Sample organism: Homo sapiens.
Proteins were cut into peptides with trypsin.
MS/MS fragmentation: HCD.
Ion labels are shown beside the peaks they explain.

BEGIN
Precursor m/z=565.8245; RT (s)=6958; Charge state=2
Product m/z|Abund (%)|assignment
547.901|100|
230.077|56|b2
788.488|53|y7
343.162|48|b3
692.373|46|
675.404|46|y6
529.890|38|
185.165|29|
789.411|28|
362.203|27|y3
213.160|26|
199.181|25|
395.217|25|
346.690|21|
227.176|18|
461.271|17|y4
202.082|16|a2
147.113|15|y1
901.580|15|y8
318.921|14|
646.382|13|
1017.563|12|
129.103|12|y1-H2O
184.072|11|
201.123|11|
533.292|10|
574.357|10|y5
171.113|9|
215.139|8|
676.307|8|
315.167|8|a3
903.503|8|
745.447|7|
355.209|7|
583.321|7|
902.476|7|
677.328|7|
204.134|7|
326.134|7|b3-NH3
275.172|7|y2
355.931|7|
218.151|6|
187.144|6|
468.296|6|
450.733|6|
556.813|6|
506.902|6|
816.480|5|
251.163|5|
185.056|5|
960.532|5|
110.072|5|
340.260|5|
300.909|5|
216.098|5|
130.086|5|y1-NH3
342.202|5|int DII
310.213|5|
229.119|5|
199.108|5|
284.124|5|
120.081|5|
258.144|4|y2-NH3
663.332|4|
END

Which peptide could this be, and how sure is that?
NDIITIVSQK, 99%

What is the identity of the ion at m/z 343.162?
At m/z 343.162: b3, corresponding to the first 3 residues (NDI), charge 1+.

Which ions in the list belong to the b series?
b2 and b3.

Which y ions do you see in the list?
y1, y2, y3, y4, y5, y6, y7 and y8.